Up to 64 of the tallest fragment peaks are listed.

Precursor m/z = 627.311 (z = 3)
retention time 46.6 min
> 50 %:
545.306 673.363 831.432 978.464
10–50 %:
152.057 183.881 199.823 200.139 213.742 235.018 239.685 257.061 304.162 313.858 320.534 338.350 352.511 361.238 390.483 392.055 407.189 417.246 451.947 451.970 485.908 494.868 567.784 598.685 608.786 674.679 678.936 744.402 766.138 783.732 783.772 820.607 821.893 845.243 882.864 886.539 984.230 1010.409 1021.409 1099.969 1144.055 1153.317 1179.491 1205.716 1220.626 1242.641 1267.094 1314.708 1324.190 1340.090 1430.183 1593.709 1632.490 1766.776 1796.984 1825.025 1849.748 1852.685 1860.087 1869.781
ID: QVVTTSASQM[Oxidation]SAQQLER
Conf.: highly likely, 90%
PTMs: oxidation on M10
Formula: C75H130N24O30S
Calculated monoisotopic mass: 1878.9105 Da
Backbone bonds with an ion: 7 of 16
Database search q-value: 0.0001
Explained peaks: 200.139 = a2; 304.162 = y2; 417.246 = y3; 545.306 = y4; 673.363 = y5; 744.402 = y6; 831.432 = y7; 978.464 = y8

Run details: The sample material stems from Chlamydomonas reinhardtii. Sample conditions: material: soluble secretome of mating gametes; extract: SDS-PAGE gel slice, tryptic digest. enzyme=trypsin. Instrument used: Orbitrap Fusion.